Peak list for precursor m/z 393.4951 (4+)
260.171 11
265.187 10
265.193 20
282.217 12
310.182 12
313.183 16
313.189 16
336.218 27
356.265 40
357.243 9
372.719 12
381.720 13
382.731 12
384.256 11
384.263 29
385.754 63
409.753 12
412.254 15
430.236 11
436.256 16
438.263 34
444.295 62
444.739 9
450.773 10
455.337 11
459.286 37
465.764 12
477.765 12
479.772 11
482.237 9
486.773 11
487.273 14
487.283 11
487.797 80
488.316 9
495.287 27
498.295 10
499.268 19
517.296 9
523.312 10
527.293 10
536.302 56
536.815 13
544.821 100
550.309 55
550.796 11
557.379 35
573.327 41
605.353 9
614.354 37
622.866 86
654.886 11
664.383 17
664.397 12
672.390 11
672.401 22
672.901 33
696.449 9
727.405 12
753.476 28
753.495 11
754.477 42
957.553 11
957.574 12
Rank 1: VKVGVNGFGRIGRLV [very high, 99%]
PTMs: none; Error: +2.9 ppm; Share of listed intensity explained: 51%; Bond coverage: 10 of 14; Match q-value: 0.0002; Residues the ladder does not order: V1-K2, G12-V15
Peaks accounted for:
* 356.27 = a4
* 357.24 = y6 2+
* 384.26 = b4
* 385.75 = y7 2+
* 444.30 = y4
* 450.77 = y8-NH3 2+
* 459.29 = y8 2+
* 487.80 = y9 2+
* 536.30 = y10-NH3 2+
* 544.82 = y10 2+
* 557.38 = y5
* 614.35 = y12-NH3 2+
* 622.87 = y12 2+
* 672.40 = y13 2+
* 672.90 = y13 2+ iso1
* 696.45 = y6-NH3
* 753.48 = y7-NH3
* 957.55 = y9-NH3

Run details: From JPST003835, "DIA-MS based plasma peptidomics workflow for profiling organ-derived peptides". Taxonomy: Mus musculus. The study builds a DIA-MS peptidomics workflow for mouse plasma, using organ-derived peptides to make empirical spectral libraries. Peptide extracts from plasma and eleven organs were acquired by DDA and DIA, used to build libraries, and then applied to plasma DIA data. Experimental condition: material: kidney; extract: endogenous peptide extract. The peptides were analyzed without enzymatic digestion. Mass spectrometer: timsTOF HT.